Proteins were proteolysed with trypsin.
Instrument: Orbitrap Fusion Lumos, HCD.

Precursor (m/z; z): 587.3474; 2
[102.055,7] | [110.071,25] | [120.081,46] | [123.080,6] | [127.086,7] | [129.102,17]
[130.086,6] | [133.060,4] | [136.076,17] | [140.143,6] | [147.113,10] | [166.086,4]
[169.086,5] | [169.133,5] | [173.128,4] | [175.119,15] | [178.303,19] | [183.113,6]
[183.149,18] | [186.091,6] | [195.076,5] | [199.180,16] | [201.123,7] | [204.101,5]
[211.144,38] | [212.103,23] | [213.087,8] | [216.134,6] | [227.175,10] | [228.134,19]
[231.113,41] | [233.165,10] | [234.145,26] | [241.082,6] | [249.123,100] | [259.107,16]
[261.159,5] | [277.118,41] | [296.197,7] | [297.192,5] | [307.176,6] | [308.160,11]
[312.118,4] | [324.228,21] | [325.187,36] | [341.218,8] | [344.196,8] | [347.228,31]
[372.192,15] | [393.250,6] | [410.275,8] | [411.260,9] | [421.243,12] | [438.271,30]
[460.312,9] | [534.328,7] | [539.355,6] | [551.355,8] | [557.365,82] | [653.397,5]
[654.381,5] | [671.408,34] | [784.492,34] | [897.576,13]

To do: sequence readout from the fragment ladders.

The neutral mass of the precursor (m/z 587.3474, 2+) is 1172.680 Da.

y series read C-terminus first; origin at water plus a proton (19.018):
y1 147.113: +128.095 = K
y2 234.145: +87.032 = S
y3 347.228: +113.083 = L/I
y4 460.312: +113.084 = L/I
y5 557.365: +97.053 = P
y6 671.408: +114.043 = N
y7 784.492: +113.084 = L/I
y8 897.576: +113.084 = L/I
Taking the last y ion from MH+ leaves 276.11 = tentatively E + F, order unknown

Result: [gap 276.11]LLNPLLSK, incomplete where a mass is shown. Mass does not tell L from I, so L stands for either.

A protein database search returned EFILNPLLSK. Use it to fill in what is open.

- EF: calculated 276.111, observed 276.11
Whole peptide: calculated 1172.681 Da, measured 1172.680.

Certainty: near certain
Peak labels:
102.055 a1
120.081 immonium F
129.102 y1-H2O
130.086 y1-NH3
147.113 y1
173.128 internal LS-CO
183.113 internal LS-H2O
183.149 internal PL-CO
199.180 internal IL-CO
201.123 internal LS
211.144 internal PL
212.103 internal NP
216.134 y2-H2O
227.175 internal IL
228.134 internal LN
233.165 internal FI-CO
234.145 y2
249.123 a2
259.107 b2-H2O
261.159 internal FI
277.118 b2
324.228 internal PLL
325.187 internal LNP
341.218 internal ILN
347.228 y3
372.192 b3-H2O
411.260 internal PLLS
438.271 internal ILNP
460.312 y4
539.355 y5-H2O
557.365 y5
653.397 y6-H2O
654.381 y6-NH3
671.408 y6
784.492 y7
897.576 y8